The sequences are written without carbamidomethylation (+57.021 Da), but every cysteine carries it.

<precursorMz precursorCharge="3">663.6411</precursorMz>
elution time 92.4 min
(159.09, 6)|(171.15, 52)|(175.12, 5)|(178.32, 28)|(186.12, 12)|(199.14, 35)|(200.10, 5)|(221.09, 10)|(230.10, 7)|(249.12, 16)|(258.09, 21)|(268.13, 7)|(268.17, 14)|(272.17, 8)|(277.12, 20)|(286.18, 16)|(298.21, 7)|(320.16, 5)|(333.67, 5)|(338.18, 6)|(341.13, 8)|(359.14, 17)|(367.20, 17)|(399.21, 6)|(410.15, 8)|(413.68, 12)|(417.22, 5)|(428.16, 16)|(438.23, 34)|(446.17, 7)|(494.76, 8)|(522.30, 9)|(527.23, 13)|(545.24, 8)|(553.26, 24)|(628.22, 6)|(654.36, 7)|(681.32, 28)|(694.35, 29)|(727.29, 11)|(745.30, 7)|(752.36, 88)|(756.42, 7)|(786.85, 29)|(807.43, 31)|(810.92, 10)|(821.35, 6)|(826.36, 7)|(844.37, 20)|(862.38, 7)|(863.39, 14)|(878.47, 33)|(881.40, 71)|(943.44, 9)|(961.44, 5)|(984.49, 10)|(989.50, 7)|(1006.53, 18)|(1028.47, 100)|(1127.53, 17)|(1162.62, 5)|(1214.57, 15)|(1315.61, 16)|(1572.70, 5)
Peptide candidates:
1) VVSMPCTSVFEAQDAGYK (near certain, 99%)
Formula: C86H133N21O29S2; Calculated mass: 1987.9019 Da; Error: -0.2 ppm; Intensity explained: 68%; Bonds covered: 13 of 17; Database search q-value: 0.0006; Residues whose order the peaks leave open: P5-C6, G16-K18
Marked peaks: 367.20 y3; 438.23 y4; 553.26 y5; 681.32 y6; 752.36 y7; 881.40 y8; 1028.47 y9; 1127.53 y10; 1214.57 y11; 1315.61 y12; 1572.70 y14; 786.85 y14++; 199.14 b2; 286.18 b3; 417.22 b4; 862.38 b8; 961.44 b9; 268.13 y5-H2O++; 863.39 y8-H2O; 268.17 b3-H2O; 399.21 b4-H2O; 844.37 b8-H2O; 943.44 b9-H2O; 171.15 a2; 200.10 int AQ; 230.10 int PC-CO; 249.12 int FE-CO; 258.09 int PC; 277.12 int FE; 341.13 int PCT-H2O; 359.14 int PCT; 446.17 int PCTS; 545.24 int PCTSV
Likely also present: YGVQALGDYLAR (2+, m/z 663.35): 175.12 y1; 221.09 b2; 320.16 b3; 522.30 y4; 694.35 y6; 807.43 y7; 878.47 y8; 1006.53 y9; 1162.62 y11

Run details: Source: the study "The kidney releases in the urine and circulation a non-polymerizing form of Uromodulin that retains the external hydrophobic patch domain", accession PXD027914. Experimental condition: organism: Homo sapiens; method: Orbitrap Fusion Lumos, trypsin digest, EThcD. Digestion enzyme: trypsin. Ions fragmented via HCD.